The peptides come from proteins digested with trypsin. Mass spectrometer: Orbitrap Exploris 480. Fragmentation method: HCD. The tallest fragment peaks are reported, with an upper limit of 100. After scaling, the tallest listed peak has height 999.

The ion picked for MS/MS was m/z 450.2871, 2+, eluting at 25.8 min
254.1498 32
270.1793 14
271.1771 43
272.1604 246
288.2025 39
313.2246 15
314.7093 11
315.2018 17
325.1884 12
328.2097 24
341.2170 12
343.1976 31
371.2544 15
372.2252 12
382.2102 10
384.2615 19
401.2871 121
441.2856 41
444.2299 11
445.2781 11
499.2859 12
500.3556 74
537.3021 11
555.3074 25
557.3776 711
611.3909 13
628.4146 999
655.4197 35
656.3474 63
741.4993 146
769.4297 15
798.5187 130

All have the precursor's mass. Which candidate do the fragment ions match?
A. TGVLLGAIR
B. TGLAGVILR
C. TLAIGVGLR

Option: B; peptide: TGLAGVILR.

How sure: secure
Fragment ions: 254.1498: b3-H2O; 270.1793: int(GVI); 271.1771: y2-NH3; 272.1604: b3; 288.2025: y2; 314.7093: y6++; 315.2018: a4; 325.1884: b4-H2O; 341.2170: int(LAGV); 343.1976: b4; 371.2544: y7++; 382.2102: b5-H2O; 384.2615: y3-NH3; 401.2871: y3; 441.2856: precursor-H2O++; 499.2859: b6; 500.3556: y4; 557.3776: y5; 611.3909: y6-NH3; 628.4146: y6; 741.4993: y7; 798.5187: y8